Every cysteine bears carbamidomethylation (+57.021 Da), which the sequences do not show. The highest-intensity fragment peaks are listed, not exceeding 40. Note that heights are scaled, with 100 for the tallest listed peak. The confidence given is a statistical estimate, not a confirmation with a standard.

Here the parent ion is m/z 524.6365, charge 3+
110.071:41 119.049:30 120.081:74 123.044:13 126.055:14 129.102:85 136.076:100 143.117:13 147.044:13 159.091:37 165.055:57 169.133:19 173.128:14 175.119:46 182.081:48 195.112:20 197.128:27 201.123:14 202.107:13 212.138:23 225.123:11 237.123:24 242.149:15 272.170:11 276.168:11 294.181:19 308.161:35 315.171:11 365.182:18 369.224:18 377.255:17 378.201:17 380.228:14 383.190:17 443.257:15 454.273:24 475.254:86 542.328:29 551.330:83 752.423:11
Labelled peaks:
- 182.081: y1
- 378.201: y3
- 475.254: y4
- 443.257: b4
- 542.328: b5
- 294.181: int PPV
- 136.076: Imm-Y
- 159.091: Imm-W
Peptide call: KNSLVLQWKPPVY
Match probability: 0.90
Modified residues: none; Chemical formula: C76H118N18O18; Error: +0.3 ppm; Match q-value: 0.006; Source protein: Myomesin-1 (Myom1, Q62234); Peptide ends: one end was not made by the enzyme

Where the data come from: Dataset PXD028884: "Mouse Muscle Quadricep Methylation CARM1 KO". Sample source (organism): Mus musculus. The sample: material: quadriceps muscle; genotype: CARM1 muscle knockout; extract: monomethyl arginine immunoaffinity enrichment. Protease: trypsin. The instrument was Q Exactive HF, and the fragmentation method was HCD.